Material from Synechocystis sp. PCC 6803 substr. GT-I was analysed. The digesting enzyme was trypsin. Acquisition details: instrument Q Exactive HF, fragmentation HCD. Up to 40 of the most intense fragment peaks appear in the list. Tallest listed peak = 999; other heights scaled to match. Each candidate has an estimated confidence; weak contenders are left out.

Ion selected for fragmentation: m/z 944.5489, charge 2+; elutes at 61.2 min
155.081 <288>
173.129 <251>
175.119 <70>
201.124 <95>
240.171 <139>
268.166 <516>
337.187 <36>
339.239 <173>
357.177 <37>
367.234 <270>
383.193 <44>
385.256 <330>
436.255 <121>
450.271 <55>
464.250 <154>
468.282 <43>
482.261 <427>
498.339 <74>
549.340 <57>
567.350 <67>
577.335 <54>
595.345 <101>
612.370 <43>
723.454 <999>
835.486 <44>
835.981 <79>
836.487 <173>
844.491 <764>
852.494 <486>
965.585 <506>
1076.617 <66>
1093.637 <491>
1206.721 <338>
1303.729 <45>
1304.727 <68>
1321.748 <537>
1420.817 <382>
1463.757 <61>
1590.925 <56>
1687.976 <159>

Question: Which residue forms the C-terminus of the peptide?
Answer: Arginine, i.e. R.

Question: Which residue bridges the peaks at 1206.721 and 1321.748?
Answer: Gap: 115.027 | Match: aspartate (D) | Residue mass: 115.027

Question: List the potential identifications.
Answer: TVPGIVDLQLEPQLPIR [0.99]

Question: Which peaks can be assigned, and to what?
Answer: 155.08 -> int. PG, 173.13 -> a2+, 175.12 -> y1+, 201.12 -> b2+, 268.17 -> int. PGI, 337.19 -> b4-H2O+, 357.18 -> int. DLQ, 367.23 -> int. VPGI, 385.26 -> y3+, 436.26 -> int. PQLP, 450.27 -> b5-H2O+, 468.28 -> b5+, 482.26 -> int. PGIVD, 498.34 -> y4+, 549.34 -> b6-H2O+, 567.35 -> b6+, 595.35 -> y10-NH3++, 723.45 -> y6+, 835.49 -> y15-H2O++, 835.98 -> y15-NH3++, 844.49 -> y15++, 852.49 -> y7+, 965.59 -> y8+, 1076.62 -> y9-NH3+, 1093.64 -> y9+, 1206.72 -> y10+, 1303.73 -> y11-H2O+, 1304.73 -> y11-NH3+, 1321.75 -> y11+, 1420.82 -> y12+, 1590.93 -> y14+, 1687.98 -> y15+

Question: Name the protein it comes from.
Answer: Cation or drug efflux system protein (slr0794, Q55935), residues 702 to 718.

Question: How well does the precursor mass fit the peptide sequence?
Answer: Theoretical m/z 944.5488; mass error +0.2 ppm.

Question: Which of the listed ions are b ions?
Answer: b2, b5 and b6.

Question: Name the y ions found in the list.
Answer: y1, y3, y4, y6, y7, y8, y9, y10, y11, y12, y14 and y15.